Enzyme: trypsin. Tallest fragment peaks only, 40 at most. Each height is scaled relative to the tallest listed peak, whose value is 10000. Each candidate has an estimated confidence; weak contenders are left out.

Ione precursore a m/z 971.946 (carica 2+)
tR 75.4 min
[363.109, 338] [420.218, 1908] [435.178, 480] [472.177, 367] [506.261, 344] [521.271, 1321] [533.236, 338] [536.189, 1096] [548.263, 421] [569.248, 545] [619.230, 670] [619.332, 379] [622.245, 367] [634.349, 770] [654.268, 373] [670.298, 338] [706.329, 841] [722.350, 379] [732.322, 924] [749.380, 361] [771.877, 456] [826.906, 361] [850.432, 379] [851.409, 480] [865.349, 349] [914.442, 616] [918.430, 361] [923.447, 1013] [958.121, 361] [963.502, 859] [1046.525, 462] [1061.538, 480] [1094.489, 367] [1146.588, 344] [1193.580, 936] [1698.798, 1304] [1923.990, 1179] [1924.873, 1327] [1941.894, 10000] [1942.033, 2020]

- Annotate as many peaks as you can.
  [(420.218, "y3"), (521.271, "y4"), (536.189, "b5"), (619.230, "b6-18"), (634.349, "y5"), (732.322, "b7-18"), (749.380, "y6"), (850.432, "y7"), (865.349, "b8"), (914.442, "y16(2+)"), (963.502, "y8"), (1193.580, "y10"), (1698.798, "y15")]

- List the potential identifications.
  #1 DEAGYTIDDLTDITWSK - 99%

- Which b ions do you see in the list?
  b5 and b8.

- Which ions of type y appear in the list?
  y3, y4, y5, y6, y7, y8, y10, y15 and y16.